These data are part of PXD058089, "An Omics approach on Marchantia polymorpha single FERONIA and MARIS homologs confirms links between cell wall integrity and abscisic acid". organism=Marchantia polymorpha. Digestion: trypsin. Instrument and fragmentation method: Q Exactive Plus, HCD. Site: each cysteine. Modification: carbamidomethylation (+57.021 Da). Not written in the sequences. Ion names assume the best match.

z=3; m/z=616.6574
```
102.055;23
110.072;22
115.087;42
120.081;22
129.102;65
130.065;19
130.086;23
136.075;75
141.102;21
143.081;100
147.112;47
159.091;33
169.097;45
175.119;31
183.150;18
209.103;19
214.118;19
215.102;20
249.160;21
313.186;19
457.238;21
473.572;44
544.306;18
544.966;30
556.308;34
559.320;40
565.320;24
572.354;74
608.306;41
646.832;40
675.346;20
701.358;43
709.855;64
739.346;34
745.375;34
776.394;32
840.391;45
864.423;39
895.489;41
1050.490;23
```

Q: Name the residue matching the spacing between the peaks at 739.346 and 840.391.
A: Subtraction gives 101.045, which matches the residue mass of threonine (T) (101.048).

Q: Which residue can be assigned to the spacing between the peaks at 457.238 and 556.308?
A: The distance between the peaks is 99.070, which fits the residue mass of valine (V), 99.068.

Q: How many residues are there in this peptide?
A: Residues: 16.

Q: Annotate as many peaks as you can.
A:
| m/z | ion |
|---|---|
| 147.112 | y(1) |
| 608.306 | y(5) |
| 739.346 | y(6) |
| 840.391 | y(7) |
| 646.832 | y(11)++ |
| 215.102 | b(2) |
| 457.238 | b(4) |
| 556.308 | b(5) |
| 895.489 | b(8) |
| 129.102 | y(1)-H2O |
| 130.086 | y(1)-NH3 |
| 544.306 | y(5)-CH4SO |
| 675.346 | y(6)-CH4SO |
| 776.394 | y(7)-CH4SO |
| 102.055 | imm E |

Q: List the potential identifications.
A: VDNKVPIEITMGEM[Oxidation]KK
Est. probability: 0.95